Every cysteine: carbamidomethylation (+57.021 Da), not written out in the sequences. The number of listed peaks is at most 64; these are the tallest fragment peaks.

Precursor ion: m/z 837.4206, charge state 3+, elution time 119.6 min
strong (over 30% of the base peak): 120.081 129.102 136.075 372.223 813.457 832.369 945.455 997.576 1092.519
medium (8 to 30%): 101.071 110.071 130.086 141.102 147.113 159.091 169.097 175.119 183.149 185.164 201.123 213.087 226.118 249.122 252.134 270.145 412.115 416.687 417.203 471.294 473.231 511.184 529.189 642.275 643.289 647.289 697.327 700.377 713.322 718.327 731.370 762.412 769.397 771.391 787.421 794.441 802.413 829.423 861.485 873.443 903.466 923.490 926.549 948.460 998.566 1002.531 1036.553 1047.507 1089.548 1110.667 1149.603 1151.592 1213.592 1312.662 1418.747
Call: GHHTDVANIFPATFVTAEMVPQK
How sure: almost certain
PTMs: none | Chemical formula: C113H172N30O33S | Backbone bonds with an ion: 13 of 22 | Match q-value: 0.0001 | From protein: Hephaestin (Heph, Q9Z0Z4) | Residues: 317-339 | Species: Mus musculus | Precursor neutral mass: 2509.240 Da | Order not fixed by the main ion series: G1-V6, P11-T13, E18-M19, P21-Q22
Ions assigned:
372.223 → y3+
120.081 → imm. F
129.102 → y1-H2O+
832.369 → b8+
945.455 → b9+
1092.519 → b10+
416.687 → b8++
147.113 → y1+
226.118 → int. PQ
903.466 → y8+
110.071 → imm. H
1418.747 → y13+
473.231 → b9++
1002.531 → y9+
923.490 → y17-H2O++
130.086 → y1-NH3+
249.122 → int. TF
252.134 → int. PAT-H2O
802.413 → y7+
101.071 → imm. Q
201.123 → int. VT
169.097 → int. PA
471.294 → y4+
141.102 → int. PA-CO
1149.603 → y10+
270.145 → int. PAT
731.370 → y6+
647.289 → b6+
718.327 → b7+

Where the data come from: The analysed material came from Mus musculus. The proteins had been digested by trypsin.